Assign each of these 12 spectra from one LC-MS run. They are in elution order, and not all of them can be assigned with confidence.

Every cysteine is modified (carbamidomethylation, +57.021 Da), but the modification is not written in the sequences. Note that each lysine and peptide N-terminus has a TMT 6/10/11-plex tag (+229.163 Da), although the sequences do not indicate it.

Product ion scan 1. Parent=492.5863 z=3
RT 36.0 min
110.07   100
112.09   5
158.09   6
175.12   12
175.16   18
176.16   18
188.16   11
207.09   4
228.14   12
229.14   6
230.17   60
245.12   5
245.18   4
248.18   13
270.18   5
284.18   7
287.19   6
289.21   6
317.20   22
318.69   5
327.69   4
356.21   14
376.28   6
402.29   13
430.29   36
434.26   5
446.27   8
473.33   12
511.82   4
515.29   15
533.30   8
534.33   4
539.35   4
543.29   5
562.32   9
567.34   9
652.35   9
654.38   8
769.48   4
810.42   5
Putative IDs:
#1 SLHSAHS[Phospho]LASR picked at isotope +1 | 90%
Ion assignments:
| m/z | ion |
|---|---|
| 110.07 | imm H |
| 112.09 | imm R-NH3 |
| 158.09 | y1-NH3 |
| 175.12 | y1 |
| 230.17 | intact tag |
| 245.12 | y2-NH3 |
| 284.18 | b3(2+) |
| 289.21 | a1 |
| 317.20 | b1 |
| 318.69 | b4-H2O(2+) |
| 327.69 | b4(2+) |
| 402.29 | a2 |
| 430.29 | b2 |
| 446.27 | y4 |
| 515.29 | y5-H3PO4 |
| 539.35 | a3 |
| 567.34 | b3 |
| 652.35 | y6-H3PO4 |
| 654.38 | b4 |
| 810.42 | y8-H3PO4 |

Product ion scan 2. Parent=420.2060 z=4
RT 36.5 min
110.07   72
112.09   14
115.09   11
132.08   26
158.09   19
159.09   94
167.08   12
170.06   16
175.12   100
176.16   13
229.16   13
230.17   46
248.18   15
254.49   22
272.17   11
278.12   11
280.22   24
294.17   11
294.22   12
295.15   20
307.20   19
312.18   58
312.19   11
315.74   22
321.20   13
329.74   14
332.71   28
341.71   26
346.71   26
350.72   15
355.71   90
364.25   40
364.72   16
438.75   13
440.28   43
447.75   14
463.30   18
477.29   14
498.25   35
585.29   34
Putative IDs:
#1 ARPSS[Phospho]PSTSWHR | 60%
#2 ARPS[Phospho]SPSTSWHR | 30%
#3 ARPSSPS[Phospho]TSWHR | 5%
The doubt is over which residue is modified.
Ion assignments (top candidate):
| m/z | ion |
|---|---|
| 110.07 | imm H |
| 112.09 | imm R-NH3 |
| 158.09 | y1-NH3 |
| 159.09 | imm W |
| 175.12 | y1 |
| 229.16 | b2(2+) |
| 230.17 | intact tag |
| 294.17 | y2-H2O |
| 295.15 | y2-NH3 |
| 312.18 | y2 |
| 312.19 | b4-H2O(2+) |
| 321.20 | b4(2+) |
| 355.71 | b5-H3PO4(2+) |
| 440.28 | b2-NH3 |
| 447.75 | b7-H3PO4(2+) |
| 498.25 | y3 |
| 585.29 | y4 |

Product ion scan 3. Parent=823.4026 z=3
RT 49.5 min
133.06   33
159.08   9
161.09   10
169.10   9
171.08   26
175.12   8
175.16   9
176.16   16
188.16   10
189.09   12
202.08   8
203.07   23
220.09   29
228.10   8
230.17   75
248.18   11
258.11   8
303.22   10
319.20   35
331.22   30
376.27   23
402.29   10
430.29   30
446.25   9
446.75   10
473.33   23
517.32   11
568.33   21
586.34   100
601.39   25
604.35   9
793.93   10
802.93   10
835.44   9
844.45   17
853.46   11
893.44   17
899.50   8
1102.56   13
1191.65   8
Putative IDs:
#1 TVSSPPTS[Phospho]PRPGSAATVSASTSN | 60%
#2 TVSSPPTSPRPGS[Phospho]AATVSASTSN | 25%
The doubt is over which residue is modified.
Ion assignments (top candidate):
| m/z | ion |
|---|---|
| 133.06 | y1 |
| 159.08 | internal-SA |
| 161.09 | internal-ST-CO |
| 171.08 | internal-ST-H2O |
| 189.09 | internal-ST |
| 202.08 | y2-H2O |
| 203.07 | y2-NH3 |
| 220.09 | y2 |
| 230.17 | intact tag |
| 303.22 | a1 |
| 331.22 | b1 |
| 402.29 | a2 |
| 430.29 | b2 |
| 517.32 | b3 |
| 586.34 | b4-H2O |
| 604.35 | b4 |
| 802.93 | b15-H3PO4(2+) |
| 853.46 | b16-H3PO4(2+) |
| 893.44 | b16-H2O(2+) |
| 899.50 | b7 |

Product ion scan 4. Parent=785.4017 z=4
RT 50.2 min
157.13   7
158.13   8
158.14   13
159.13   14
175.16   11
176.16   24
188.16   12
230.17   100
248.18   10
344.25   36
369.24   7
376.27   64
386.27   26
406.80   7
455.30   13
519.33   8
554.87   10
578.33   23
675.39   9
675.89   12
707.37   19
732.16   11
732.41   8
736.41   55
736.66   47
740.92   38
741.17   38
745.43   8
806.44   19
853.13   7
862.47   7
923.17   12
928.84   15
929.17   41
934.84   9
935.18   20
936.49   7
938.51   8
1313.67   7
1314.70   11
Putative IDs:
#1 RPKS[Phospho]QVS[Phospho]EEEGKEVESDK picked at isotope +1 | 90%
Ion assignments:
| m/z | ion |
|---|---|
| 230.17 | intact tag |
| 376.27 | y1 |
| 386.27 | b1 |
| 455.30 | b4-H3PO4(2+) |
| 519.33 | b5-H3PO4(2+) |
| 578.33 | y3 |
| 675.39 | y8(2+) |
| 675.89 | y8(2+) isotope |
| 707.37 | y4 |
| 806.44 | y5 |

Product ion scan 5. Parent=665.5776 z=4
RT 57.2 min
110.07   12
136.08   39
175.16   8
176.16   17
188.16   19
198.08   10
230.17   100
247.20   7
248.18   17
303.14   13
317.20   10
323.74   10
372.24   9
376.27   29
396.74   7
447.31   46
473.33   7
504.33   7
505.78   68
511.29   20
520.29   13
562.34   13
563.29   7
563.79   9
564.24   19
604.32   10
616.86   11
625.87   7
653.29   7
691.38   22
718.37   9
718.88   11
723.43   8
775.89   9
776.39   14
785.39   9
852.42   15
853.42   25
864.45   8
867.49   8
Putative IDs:
#1 SKS[Phospho]YDEGLDDYREDAK picked at isotope +1 | 80%
#2 S[Phospho]KSYDEGLDDYREDAK picked at isotope +1 | 10%
The doubt is over which residue is modified.
Ion assignments (top candidate):
| m/z | ion |
|---|---|
| 136.08 | imm Y |
| 230.17 | intact tag |
| 317.20 | b1 |
| 372.24 | b3-H3PO4(2+) |
| 376.27 | y1 |
| 447.31 | y2 |
| 505.78 | y6(2+) |
| 511.29 | b5-H3PO4(2+) |
| 562.34 | y3 |
| 563.29 | y7(2+) |
| 563.79 | y7(2+) isotope |
| 564.24 | internal-DYRE |
| 604.32 | b7-H3PO4(2+) |
| 691.38 | y4 |
| 718.37 | b9-H3PO4(2+) |
| 718.88 | b9-H3PO4(2+) isotope |
| 775.89 | b10-H3PO4(2+) |
| 776.39 | b10-H3PO4(2+) isotope |

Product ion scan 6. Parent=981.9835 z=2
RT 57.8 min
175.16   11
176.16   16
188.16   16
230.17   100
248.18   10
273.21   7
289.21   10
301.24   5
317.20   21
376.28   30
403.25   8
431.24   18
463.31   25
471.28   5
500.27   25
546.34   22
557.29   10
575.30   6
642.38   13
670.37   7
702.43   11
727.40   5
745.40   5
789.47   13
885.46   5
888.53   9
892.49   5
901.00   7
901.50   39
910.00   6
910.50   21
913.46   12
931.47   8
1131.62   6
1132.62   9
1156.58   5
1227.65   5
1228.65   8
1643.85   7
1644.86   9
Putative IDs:
#1 SNSGLGGEVS[Phospho]GVM[Oxidation]SK | 95%
Ion assignments:
| m/z | ion |
|---|---|
| 230.17 | intact tag |
| 289.21 | a1 |
| 317.20 | b1 |
| 376.28 | y1 |
| 403.25 | a2 |
| 431.24 | b2 |
| 463.31 | y2 |
| 500.27 | b3-H2O |
| 546.34 | y3-CH4SO |
| 557.29 | b4-H2O |
| 575.30 | b4 |
| 670.37 | b5-H2O |
| 702.43 | y5-CH4SO |
| 727.40 | b6-H2O |
| 745.40 | b6 |
| 913.46 | b8-H2O |
| 931.47 | b8 |
| 1156.58 | b11-H3PO4 |

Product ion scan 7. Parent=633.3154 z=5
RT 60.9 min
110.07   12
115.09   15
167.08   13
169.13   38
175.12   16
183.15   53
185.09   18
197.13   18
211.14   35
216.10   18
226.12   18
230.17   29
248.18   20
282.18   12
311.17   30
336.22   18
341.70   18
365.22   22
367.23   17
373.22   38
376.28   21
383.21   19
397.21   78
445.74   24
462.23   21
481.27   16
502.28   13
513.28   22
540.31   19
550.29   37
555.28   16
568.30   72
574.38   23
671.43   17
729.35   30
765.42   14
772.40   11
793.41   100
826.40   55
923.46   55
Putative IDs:
#1 HGGSPQPLATTPLSQEPVNPPSEAS[Phospho]PTR picked at isotope +1 | 90%
Ion assignments:
| m/z | ion |
|---|---|
| 110.07 | imm H |
| 167.08 | internal-SP-H2O |
| 169.13 | internal-PV-CO |
| 175.12 | y1 |
| 183.15 | internal-PL-CO |
| 185.09 | internal-SP |
| 197.13 | internal-PV |
| 211.14 | internal-PL |
| 216.10 | internal-SQ |
| 226.12 | internal-PQ |
| 230.17 | intact tag |
| 282.18 | internal-PLA |
| 311.17 | internal-PVN |
| 367.23 | b1 |
| 373.22 | y3 |
| 397.21 | b6(2+) |
| 445.74 | b7(2+) |
| 462.23 | y9-H3PO4(2+) |
| 481.27 | b3 |
| 502.28 | b8(2+) |
| 513.28 | y5-H3PO4 |
| 540.31 | a4 |
| 550.29 | b4-H2O |
| 555.28 | internal-PLSQE |
| 568.30 | b4 |
| 729.35 | y7-H3PO4 |
| 765.42 | a6 |
| 793.41 | b6 |
| 826.40 | y8-H3PO4 |
| 923.46 | y9-H3PO4 |

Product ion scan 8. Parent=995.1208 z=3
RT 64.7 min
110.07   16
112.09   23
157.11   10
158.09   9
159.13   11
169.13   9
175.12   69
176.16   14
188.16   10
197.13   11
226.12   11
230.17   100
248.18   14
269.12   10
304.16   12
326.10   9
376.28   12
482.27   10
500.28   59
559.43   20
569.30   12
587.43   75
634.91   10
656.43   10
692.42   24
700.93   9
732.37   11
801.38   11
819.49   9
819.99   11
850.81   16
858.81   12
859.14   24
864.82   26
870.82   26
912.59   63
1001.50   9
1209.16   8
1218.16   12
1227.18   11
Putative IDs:
#1 KPIDSLRDS[Phospho]RS[Phospho]LS[Phospho]YS[Phospho]PVER | 85%
Ion assignments:
| m/z | ion |
|---|---|
| 112.09 | imm R-NH3 |
| 157.11 | y1-H2O |
| 158.09 | y1-NH3 |
| 169.13 | internal-PV-CO |
| 175.12 | y1 |
| 197.13 | internal-PV |
| 230.17 | intact tag |
| 304.16 | y2 |
| 482.27 | y4-H2O |
| 500.28 | y4 |
| 559.43 | a1 |
| 569.30 | y5-H3PO4 |
| 587.43 | b1 |
| 634.91 | b7(2+) |
| 692.42 | b8(2+) |
| 732.37 | y6-H3PO4 |
| 912.59 | b4 |

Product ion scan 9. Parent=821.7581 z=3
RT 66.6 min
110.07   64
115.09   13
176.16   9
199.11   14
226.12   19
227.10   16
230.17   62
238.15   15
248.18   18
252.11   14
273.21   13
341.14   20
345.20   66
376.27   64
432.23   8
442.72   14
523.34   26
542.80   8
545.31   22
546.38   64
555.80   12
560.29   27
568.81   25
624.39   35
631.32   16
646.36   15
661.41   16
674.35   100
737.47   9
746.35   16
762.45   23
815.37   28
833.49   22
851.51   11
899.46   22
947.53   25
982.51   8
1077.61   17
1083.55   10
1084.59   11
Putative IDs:
#1 N[Deamidated]S[Phospho]LEPQTTVVHNATDGIK | 85%
Ion assignments:
| m/z | ion |
|---|---|
| 110.07 | imm H |
| 230.17 | intact tag |
| 345.20 | b1 |
| 376.27 | y1 |
| 542.80 | y8(2+) |
| 546.38 | y3 |
| 661.41 | y4 |
| 762.45 | y5 |
| 833.49 | y6 |
| 947.53 | y7 |
| 982.51 | b7-H3PO4 |
| 1083.55 | b8-H3PO4 |
| 1084.59 | y8 |

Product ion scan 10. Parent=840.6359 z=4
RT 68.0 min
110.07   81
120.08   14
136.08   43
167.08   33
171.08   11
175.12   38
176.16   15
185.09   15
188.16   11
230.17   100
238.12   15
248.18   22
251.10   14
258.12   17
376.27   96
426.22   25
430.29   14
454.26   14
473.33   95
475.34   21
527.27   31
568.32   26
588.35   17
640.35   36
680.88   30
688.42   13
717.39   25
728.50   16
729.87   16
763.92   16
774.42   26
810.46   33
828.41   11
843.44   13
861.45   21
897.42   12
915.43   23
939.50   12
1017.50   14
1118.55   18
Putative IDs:
#1 VTGTEGSSSTLVDY[Phospho]T[Phospho]STSSTGGS[Phospho]PVRK | 15%
#2 VTGTEGSSST[Phospho]LVDY[Phospho]TSTSSTGGS[Phospho]PVRK | 15%
#3 VTGTEGSSST[Phospho]LVDYT[Phospho]STSSTGGS[Phospho]PVRK | 10%
#4 VTGTEGSSS[Phospho]TLVDY[Phospho]T[Phospho]STSSTGGSPVRK | 5%
The doubt is over which residue is modified.
Ion assignments (top candidate):
| m/z | ion |
|---|---|
| 136.08 | imm Y |
| 230.17 | intact tag |
| 376.27 | y1 |
| 430.29 | b2 |
| 588.35 | b4 |
| 717.39 | b5 |
| 728.50 | y4 |
| 774.42 | b6 |
| 843.44 | b7-H2O |
| 861.45 | b7 |
| 1017.50 | b9-H2O |
| 1118.55 | b10-H2O |

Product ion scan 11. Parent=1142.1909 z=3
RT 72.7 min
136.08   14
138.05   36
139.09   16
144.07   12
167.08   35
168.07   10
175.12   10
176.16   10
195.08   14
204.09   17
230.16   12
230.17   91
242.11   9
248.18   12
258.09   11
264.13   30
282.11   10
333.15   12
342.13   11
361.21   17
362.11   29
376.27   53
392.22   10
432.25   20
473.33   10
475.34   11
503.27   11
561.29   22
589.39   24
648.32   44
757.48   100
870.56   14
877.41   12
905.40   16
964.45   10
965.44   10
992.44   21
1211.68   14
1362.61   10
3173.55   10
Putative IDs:
#1 MAESPCSPSGQQPPS[Phospho]PPS[Phospho]PDELPANVK picked at isotope +2 | 40%
#2 MAESPCSPS[Phospho]GQQPPSPPS[Phospho]PDELPANVK picked at isotope +2 | 25%
#3 MAESPCSPS[Phospho]GQQPPS[Phospho]PPSPDELPANVK picked at isotope +2 | 20%
The doubt is over which residue is modified.
Ion assignments (top candidate):
| m/z | ion |
|---|---|
| 230.17 | intact tag |
| 242.11 | internal-PSG |
| 258.09 | internal-PC |
| 342.13 | internal-PDE |
| 361.21 | b1 |
| 362.11 | internal-PPS[Phospho] |
| 376.27 | y1 |
| 432.25 | b2 |
| 475.34 | y2 |
| 561.29 | b3 |
| 589.39 | y3 |
| 648.32 | b4 |
| 757.48 | y5 |
| 870.56 | y6 |
| 877.41 | a6 |
| 905.40 | b6 |
| 992.44 | b7 |
| 1211.68 | y9 |

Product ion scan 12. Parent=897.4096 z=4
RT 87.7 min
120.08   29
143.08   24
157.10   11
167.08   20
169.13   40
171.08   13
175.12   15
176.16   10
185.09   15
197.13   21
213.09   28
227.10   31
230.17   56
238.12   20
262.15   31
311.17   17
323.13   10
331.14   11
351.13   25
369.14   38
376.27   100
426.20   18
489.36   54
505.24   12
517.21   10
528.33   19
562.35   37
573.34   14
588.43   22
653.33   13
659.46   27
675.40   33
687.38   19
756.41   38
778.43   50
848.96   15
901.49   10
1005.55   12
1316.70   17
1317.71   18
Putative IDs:
#1 TLENS[Phospho]PIS[Phospho]SCDTSDTEGPVPVNS[Phospho]AAVLK | 10%
#2 TLENS[Phospho]PISS[Phospho]CDTSDTEGPVPVNS[Phospho]AAVLK | 10%
#3 TLENS[Phospho]PIS[Phospho]S[Phospho]CDTSDTEGPVPVNSAAVLK | 10%
#4 TLENS[Phospho]PISSCDTS[Phospho]DTEGPVPVNS[Phospho]AAVLK | 5%
The doubt is over which residue is modified.
Ion assignments (top candidate):
| m/z | ion |
|---|---|
| 230.17 | intact tag |
| 311.17 | internal-PVN |
| 376.27 | y1 |
| 489.36 | y2 |
| 573.34 | b3 |
| 588.43 | y3 |
| 659.46 | y4 |
| 687.38 | b4 |
| 756.41 | b5-H3PO4 |

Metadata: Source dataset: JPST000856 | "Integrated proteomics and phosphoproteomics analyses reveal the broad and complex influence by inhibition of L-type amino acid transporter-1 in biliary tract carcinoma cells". The sample comes from Homo sapiens. Recorded for this sample: strain: KKU-100; material: biliary tract cancer cells; extract: IMAC phosphopeptide enrichment. Enzyme used for proteolysis: trypsin. Mass spectrometer used: Q Exactive.